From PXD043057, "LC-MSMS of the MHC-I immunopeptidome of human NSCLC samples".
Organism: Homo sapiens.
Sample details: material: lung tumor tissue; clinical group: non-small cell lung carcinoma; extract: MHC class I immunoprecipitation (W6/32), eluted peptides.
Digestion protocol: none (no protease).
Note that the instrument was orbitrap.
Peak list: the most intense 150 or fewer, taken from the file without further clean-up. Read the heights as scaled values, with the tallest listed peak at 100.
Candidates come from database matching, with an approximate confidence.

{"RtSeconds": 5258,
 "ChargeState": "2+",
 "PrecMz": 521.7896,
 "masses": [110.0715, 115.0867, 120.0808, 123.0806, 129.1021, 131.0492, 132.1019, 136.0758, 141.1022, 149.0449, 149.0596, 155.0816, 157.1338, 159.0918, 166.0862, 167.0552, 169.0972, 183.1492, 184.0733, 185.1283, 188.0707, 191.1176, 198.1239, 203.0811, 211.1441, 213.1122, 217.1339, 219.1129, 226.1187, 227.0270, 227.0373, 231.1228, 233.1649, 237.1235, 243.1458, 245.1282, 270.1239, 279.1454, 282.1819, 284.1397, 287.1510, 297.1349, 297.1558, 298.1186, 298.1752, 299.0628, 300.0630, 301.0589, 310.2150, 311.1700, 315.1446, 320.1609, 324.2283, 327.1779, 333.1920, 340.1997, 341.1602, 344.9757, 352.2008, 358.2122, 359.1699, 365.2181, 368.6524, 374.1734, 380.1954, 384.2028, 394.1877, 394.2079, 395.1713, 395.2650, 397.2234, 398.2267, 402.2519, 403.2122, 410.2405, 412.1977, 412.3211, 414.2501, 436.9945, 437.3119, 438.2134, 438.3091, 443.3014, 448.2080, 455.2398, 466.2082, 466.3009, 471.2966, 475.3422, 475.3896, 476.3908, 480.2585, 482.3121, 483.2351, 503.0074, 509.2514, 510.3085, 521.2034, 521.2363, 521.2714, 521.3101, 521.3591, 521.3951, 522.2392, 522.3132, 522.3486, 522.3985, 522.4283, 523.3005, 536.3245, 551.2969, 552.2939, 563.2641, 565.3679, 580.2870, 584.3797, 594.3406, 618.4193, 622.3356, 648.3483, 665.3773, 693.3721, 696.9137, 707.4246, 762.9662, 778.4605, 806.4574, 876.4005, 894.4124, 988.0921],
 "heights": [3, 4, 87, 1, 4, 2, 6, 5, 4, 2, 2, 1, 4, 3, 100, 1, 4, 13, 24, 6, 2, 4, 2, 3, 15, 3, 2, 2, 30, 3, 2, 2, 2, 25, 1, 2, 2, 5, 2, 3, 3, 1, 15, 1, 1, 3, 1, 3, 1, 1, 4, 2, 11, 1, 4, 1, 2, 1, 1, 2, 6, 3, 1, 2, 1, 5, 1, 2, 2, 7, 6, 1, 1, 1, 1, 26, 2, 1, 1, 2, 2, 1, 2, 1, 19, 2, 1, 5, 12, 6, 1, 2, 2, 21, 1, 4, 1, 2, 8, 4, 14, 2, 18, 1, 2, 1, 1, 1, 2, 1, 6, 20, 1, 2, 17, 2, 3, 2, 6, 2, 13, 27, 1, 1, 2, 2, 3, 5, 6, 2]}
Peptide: APQWPIIAF
Match probability: 99%
Monoisotopic mass: 1041.5648 Da
Mass error: -0.1 ppm
Intensity explained: 65%
Backbone bonds with an ion: 7 of 8
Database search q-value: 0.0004
Protein match: Transmembrane protein 19 (TMEM19, Q96HH6)
Location: 252-260
Protein's organism: Homo sapiens
Observed mass: 1041.565 Da
Order taken from the database: A1-P2
Marked peaks: 166.0862: y1, 237.1235: y2, 169.0972: b2, 297.1558: b3, 483.2351: b4, 580.2870: b5, 693.3721: b6, 806.4574: b7, 219.1129: y2-H2O, 279.1454: b3-H2O, 466.2082: b4-NH3, 563.2641: b5-NH3, 141.1022: a2, 455.2398: a4, 552.2939: a5, 665.3773: a6, 778.4605: a7, 157.1338: int(IA-CO), 183.1492: int(PI-CO), 185.1283: int(IA), 198.1239: int(PQ-CO), 211.1441: int(PI), 226.1187: int(PQ), 284.1397: int(WP), 287.1510: int(QW-CO), 315.1446: int(QW), 324.2283: int(PII), 395.2650: int(PIIA), 397.2234: int(WPI), 412.1977: int(PQW), 509.2514: int(PQWP), 510.3085: int(WPII), 622.3356: int(PQWPI), 120.0808: Imm-F, 159.0918: Imm-W, 398.2267: int(WPI) isotope